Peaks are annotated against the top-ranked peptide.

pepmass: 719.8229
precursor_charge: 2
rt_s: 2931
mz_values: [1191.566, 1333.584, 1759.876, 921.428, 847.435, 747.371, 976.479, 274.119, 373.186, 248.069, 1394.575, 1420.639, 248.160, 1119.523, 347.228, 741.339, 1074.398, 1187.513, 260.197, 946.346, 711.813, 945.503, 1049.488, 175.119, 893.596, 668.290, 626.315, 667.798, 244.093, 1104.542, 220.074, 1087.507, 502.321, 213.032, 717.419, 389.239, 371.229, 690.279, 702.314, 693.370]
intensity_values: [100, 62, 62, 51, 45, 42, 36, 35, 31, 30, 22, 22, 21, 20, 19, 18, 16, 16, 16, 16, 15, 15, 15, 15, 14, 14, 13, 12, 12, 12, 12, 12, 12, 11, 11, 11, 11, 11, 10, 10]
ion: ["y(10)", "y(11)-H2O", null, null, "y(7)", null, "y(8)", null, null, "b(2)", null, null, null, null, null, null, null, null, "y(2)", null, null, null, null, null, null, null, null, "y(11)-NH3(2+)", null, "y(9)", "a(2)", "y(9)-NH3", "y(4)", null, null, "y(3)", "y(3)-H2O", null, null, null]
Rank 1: SC[Carbamidomethyl]SQESEEIEIK
Estimated confidence: 99%
Explained intensity: 40%
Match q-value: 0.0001
Measured neutral mass: 1437.631 Da

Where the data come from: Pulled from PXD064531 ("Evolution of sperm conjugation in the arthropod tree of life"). The sample: organism: Cuerna striata; material: spermatostyles (pooled from several males); extract: SDS-PAGE gel slice, in-gel tryptic digest; fraction: gel slice 3. The digestion used trypsin. Data acquired on Orbitrap Fusion Lumos.